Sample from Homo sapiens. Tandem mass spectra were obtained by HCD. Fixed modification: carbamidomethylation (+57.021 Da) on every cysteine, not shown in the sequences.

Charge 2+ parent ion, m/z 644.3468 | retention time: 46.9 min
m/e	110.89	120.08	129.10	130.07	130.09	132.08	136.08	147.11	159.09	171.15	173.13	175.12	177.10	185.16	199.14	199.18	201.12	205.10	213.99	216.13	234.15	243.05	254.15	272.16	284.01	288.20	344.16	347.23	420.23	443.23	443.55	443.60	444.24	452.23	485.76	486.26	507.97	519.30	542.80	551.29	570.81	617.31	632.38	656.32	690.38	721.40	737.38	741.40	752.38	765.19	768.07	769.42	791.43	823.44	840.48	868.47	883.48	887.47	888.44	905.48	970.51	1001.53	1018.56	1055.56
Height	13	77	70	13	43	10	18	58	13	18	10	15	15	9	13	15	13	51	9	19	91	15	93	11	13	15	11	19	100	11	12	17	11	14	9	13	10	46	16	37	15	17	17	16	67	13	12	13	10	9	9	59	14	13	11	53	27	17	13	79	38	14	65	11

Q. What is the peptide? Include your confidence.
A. FGLSNHLVWSK - high

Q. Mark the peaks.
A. 120.08: imm F, 129.10: y1-H2O, 130.09: y1-NH3, 147.11: y1, 159.09: imm W, 173.13: int. LS-CO, 177.10: a2, 201.12: int. LS, 205.10: b2, 216.13: y2-H2O, 234.15: y2, 420.23: y3, 452.23: int. LSNH, 485.76: y8 2+, 519.30: y4, 570.81: y10 2+, 632.38: y5, 656.32: b6, 752.38: b7-NH3, 840.48: a8, 868.47: b8, 883.48: y7, 970.51: y8